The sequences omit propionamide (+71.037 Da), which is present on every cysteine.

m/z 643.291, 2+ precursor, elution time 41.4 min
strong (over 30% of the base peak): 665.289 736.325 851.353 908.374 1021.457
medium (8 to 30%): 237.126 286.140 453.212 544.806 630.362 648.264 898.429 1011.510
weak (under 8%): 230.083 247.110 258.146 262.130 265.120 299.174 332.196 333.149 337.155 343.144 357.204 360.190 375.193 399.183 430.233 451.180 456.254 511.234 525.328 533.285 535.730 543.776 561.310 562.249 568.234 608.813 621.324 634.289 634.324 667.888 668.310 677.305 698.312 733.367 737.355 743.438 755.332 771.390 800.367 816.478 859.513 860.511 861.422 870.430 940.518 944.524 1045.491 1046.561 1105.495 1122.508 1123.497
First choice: YTLGDAPDYDR 99%
Intensity explained: 62%; Backbone bonds with an ion: 8 of 10; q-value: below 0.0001; Protein: Glutathione S-transferase Mu 5 (GSTM5, P46439); Residues: 33-43; Species: Homo sapiens; Measured neutral mass: 1284.567 Da
Annotated peaks:
237.126: a(2)
247.110: b(2)-18
265.120: b(2)
286.140: internal LGD
333.149: y(5)^2+
360.190: b(3)-18
453.212: y(3)
511.234: y(9)^2+
568.234: y(4)
634.289: parent-18^2+
648.264: y(5)-17
665.289: y(5)
736.325: y(6)
851.353: y(7)
908.374: y(8)
1021.457: y(9)
1122.508: y(10)

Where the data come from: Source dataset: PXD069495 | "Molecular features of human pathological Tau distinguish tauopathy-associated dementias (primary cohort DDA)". The analysed material came from Homo sapiens. Sample conditions: material: cerebral cortex; clinical group: Alzheimer disease; extract: sarkosyl-insoluble fraction. The enzyme used for digestion was trypsin. MS instrument: timsTOF Pro.